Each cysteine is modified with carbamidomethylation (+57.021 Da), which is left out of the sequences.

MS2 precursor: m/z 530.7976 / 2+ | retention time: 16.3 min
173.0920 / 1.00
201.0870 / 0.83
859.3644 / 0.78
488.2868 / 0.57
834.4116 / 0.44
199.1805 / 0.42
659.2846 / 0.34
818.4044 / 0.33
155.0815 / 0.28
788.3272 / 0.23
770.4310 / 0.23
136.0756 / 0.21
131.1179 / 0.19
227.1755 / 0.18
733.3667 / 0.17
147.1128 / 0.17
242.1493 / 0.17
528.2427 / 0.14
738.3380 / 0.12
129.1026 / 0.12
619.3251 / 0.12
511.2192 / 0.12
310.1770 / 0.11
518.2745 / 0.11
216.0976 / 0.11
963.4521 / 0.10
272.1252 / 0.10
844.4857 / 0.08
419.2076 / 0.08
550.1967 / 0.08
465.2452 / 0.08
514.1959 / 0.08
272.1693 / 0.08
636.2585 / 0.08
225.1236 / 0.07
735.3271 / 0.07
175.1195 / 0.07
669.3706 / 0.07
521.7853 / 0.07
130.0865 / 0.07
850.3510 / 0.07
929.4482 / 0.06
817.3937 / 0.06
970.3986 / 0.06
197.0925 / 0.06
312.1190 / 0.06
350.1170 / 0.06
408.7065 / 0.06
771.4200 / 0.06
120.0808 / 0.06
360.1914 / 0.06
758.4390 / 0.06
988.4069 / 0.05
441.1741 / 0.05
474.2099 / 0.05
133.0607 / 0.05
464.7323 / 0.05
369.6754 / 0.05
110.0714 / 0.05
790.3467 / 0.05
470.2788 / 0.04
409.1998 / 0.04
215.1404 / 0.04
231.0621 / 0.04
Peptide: LLTNTVM[Oxidation]PR, 99%
Modified residues: oxidation on M7
Chemical formula: C45H81N13O14S
Calculated mass: 1059.5747 Da
Explained intensity: 21%
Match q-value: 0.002
Precursor neutral mass: 1059.581 Da
What each peak is: 175.12 y1+ | 272.17 y2+ | 419.21 y3+ | 518.27 y4+ | 619.33 y5+ | 733.37 y6+ | 834.41 y7+ | 227.18 b2+ | 669.37 y6-CH4SO+ | 817.39 y7-NH3+ | 408.71 y7-H2O++ | 409.20 y7-NH3++ | 465.25 y8-H2O++ | 771.42 b7-H2O+ | 199.18 a2+ | 521.79 prec-H2O++

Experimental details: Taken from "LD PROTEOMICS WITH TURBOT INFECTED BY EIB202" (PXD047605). The sample analysed here came from Scophthalmus maximus. Proteolysis was carried out with trypsin. Spectra were acquired by HCD fragmentation; the instrument was Q Exactive HF.